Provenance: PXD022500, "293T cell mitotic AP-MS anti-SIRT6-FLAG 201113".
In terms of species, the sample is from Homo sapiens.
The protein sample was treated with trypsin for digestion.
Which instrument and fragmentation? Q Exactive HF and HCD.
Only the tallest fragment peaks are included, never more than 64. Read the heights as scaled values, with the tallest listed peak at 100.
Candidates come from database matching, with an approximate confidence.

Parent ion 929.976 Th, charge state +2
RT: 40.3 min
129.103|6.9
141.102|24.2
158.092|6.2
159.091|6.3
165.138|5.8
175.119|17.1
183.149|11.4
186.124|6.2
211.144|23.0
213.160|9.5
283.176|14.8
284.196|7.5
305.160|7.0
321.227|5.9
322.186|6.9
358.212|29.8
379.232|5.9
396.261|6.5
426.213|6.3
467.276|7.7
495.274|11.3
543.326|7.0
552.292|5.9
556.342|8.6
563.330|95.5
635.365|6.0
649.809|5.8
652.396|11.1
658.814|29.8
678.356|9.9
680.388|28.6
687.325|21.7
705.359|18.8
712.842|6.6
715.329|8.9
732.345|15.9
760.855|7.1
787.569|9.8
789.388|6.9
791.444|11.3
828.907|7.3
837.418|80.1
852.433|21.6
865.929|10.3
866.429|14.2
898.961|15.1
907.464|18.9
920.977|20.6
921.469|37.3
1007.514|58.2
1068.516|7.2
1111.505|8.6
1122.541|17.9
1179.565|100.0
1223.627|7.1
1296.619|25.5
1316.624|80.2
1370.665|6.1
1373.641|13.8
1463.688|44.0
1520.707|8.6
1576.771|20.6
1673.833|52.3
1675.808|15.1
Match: [Carbamidomethyl]-KPLFHGDSEIDQLFR (0.70); or K[Carbamidomethyl]PLFHGDSEIDQLFR (0.20)
Same sequence; the site is what is uncertain.
Protein match: Cyclin-dependent kinase 1 (CDK1, P06493)
Species: Homo sapiens
Neutral mass: 1857.937 Da
Ions assigned (top candidate): 158.092 (y1-NH3); 175.119 (y1); 183.149 (int. PL-CO); 186.124 (b1); 211.144 (int. PL); 283.176 (b2); 305.160 (y2-NH3); 322.186 (y2); 358.212 (int. PLF); 379.232 (b3-NH3); 396.261 (b3); 495.274 (int. PLFH); 543.326 (b4); 552.292 (int. PLFHG); 563.330 (y4); 649.809 (y11-H2O++); 652.396 (a5); 658.814 (y11++); 678.356 (y5); 680.388 (b5); 712.842 (b12++); 732.345 (y12++); 791.444 (y6); 828.907 (y14-NH3++); 837.418 (y14++); 852.433 (b7); 920.977 (prec-H2O++); 921.469 (prec-NH3++); 1007.514 (y8); 1068.516 (b9); 1122.541 (y9); 1179.565 (y10); 1296.619 (b11); 1316.624 (y11); 1463.688 (y12); 1576.771 (y13); 1673.833 (y14)